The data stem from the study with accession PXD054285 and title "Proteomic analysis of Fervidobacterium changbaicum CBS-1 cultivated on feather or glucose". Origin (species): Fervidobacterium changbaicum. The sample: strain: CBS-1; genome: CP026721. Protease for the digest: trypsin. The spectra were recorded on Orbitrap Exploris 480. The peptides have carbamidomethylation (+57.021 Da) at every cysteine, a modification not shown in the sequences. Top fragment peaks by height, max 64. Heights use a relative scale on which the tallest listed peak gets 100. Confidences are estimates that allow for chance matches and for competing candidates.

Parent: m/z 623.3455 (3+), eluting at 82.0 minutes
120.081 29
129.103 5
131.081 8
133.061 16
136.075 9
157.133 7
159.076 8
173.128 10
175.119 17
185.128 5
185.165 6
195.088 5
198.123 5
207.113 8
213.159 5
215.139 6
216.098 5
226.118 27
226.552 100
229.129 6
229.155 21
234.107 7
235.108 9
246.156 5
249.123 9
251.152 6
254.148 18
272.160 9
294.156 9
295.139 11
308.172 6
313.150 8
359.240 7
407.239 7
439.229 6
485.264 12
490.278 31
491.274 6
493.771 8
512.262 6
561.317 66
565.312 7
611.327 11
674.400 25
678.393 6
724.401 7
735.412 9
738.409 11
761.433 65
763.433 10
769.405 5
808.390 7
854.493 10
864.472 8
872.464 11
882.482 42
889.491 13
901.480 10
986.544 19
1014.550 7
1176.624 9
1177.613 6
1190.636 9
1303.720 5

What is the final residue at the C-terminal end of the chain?
It is arginine (R).

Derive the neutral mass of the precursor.
1867.015 Da, obtained as 3 × (m/z − 1.00728).

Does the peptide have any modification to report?
Negative.

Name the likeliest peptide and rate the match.
GTIVGHIGFPQSIAMIAR (99%)

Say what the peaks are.
m/z 175.119: y1
m/z 246.156: y2
m/z 359.240: y3
m/z 490.278: y4
m/z 561.317: y5
m/z 674.400: y6
m/z 761.433: y7
m/z 889.491: y8
m/z 986.544: y9
m/z 493.771: y9^2
m/z 1190.636: y11
m/z 1303.720: y12
m/z 159.076: b2
m/z 272.160: b3
m/z 565.312: b6
m/z 678.393: b7
m/z 735.412: b8
m/z 882.482: b9
m/z 229.129: y2-NH3
m/z 872.464: y8-NH3
m/z 485.264: y9-NH3^2
m/z 254.148: b3-H2O
m/z 864.472: b9-H2O
m/z 1176.624: b12-H2O
m/z 131.081: a2
m/z 157.133: internal-IA-CO
m/z 185.128: internal-IA
m/z 185.165: internal-IV-CO
m/z 195.088: internal-GH
m/z 198.123: internal-PQ-CO
m/z 213.159: internal-IV
m/z 215.139: internal-TI
m/z 216.098: internal-QS
m/z 226.118: internal-PQ
m/z 251.152: internal-HI
m/z 294.156: internal-VGH
m/z 295.139: internal-PQS-H2O
m/z 308.172: internal-GHI
m/z 313.150: internal-PQS
m/z 407.239: internal-IVGH
m/z 120.081: F immonium